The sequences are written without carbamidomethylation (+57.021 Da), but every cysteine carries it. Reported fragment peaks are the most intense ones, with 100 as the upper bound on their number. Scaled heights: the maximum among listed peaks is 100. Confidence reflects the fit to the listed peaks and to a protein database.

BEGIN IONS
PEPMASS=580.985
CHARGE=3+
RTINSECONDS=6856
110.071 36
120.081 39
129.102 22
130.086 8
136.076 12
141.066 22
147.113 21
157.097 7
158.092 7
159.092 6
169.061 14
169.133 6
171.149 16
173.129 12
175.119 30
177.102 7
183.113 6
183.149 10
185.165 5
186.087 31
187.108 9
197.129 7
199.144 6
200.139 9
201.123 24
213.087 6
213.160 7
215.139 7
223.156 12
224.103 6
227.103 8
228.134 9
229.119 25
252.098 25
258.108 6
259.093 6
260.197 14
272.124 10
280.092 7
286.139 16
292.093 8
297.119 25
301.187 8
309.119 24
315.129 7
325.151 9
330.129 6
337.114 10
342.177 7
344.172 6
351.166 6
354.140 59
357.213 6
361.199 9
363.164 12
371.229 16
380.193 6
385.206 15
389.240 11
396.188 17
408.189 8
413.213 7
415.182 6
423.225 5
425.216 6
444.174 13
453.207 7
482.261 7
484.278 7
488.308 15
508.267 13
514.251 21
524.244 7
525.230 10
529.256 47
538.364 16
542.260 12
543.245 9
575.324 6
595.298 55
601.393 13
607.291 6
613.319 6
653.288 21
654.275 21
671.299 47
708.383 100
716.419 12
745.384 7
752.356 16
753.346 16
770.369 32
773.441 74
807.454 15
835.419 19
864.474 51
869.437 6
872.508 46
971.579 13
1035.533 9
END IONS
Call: QVNAEEVVVGDLVEIK
Probability: 99%
Mods: none
Calculated mass: 1739.9305 Da
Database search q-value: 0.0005
Species: Bos taurus
Peptide ends: one end was not made by the enzyme
Interpreted peaks: 129.10: y_1-H2O | 130.09: y_1-NH3 | 147.11: y_1 | 200.14: a_2 | 228.13: b_2 | 260.20: y_2 | 272.12: internal VGD | 286.14: internal GDL | 297.12: internal NAE-H2O | 315.13: internal NAE | 325.15: b_3-NH3 | 330.13: internal AEE | 342.18: b_3 | 371.23: y_3-H2O | 385.21: internal VGDL | 389.24: y_3 | 396.19: b_4-NH3 | 413.21: b_4 | 444.17: internal NAEE | 488.31: y_4 | 524.24: b_5-H2O | 525.23: b_5-NH3 | 542.26: b_5 | 601.39: y_5 | 653.29: b_6-H2O | 654.28: b_6-NH3 | 671.30: b_6 | 716.42: y_6 | 752.36: b_7-H2O | 753.35: b_7-NH3 | 770.37: b_7 | 773.44: y_7 | 869.44: b_8 | 872.51: y_8 | 971.58: y_9

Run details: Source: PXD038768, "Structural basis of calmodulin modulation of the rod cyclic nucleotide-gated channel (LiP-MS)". The biological source of the sample is Bos taurus. Conditions of this sample: material: rod outer segment membranes. Proteins were digested with trypsin. Setup: Orbitrap Exploris 480, HCD.